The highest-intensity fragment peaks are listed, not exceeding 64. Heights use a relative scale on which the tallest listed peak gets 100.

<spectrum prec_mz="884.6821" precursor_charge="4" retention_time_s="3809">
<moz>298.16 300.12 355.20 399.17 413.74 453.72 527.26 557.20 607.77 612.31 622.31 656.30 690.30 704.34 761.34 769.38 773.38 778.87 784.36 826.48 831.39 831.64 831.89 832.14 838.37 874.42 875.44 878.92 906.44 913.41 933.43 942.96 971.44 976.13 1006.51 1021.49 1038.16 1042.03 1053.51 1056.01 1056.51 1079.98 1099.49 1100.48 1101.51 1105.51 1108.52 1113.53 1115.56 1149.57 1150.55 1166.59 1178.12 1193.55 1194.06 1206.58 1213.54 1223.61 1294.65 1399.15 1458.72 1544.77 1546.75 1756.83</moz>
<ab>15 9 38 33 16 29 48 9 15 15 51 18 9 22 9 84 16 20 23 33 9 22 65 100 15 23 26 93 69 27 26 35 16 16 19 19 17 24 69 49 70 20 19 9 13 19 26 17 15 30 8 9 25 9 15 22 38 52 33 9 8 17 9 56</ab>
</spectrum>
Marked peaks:
- y4, 622.31
- y5, 769.38
- y6, 906.44
- y6++, 453.72
- y7, 1053.51
- y7++, 527.26
- y8, 1166.59
- y9, 1223.61
- y9++, 612.31
- y10, 1294.65
- y14, 1756.83
- y14++, 878.92
- y15++, 942.96
- y17++, 1056.01
- y17+++, 704.34
- y22++, 1399.15
- y26+++, 1108.52
- y26++++, 831.64
- y8-NH3, 1149.57
- y9-NH3, 1206.58
- internal PDS, 300.12
- internal PEK, 355.20
- internal PDW, 399.17
- internal PDWKEQ, 784.36
- y17++ isotope, 1056.51
Peptide call: VIPDWKEQEWNPEKPDSYAGIFHFNFWR - 0.90
Chemical formula: C169H227N41O44; Error: +5.9 ppm; Share of listed intensity explained: 55%; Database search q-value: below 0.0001; Observed mass: 3534.699 Da; Order taken from the database: V1-I2, P3-K6, E7-N11, P12-E13, P15-Y18, N25-R28

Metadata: Sample source (organism): Mus musculus. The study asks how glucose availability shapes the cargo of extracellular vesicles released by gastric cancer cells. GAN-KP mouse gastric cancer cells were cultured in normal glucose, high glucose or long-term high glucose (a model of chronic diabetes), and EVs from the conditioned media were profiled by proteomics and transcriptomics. Recorded for this sample: strain: GAN-KP gastric cancer cells; material: extracellular vesicles from conditioned medium. The digestion used trypsin. The instrument in this experiment was Q Exactive.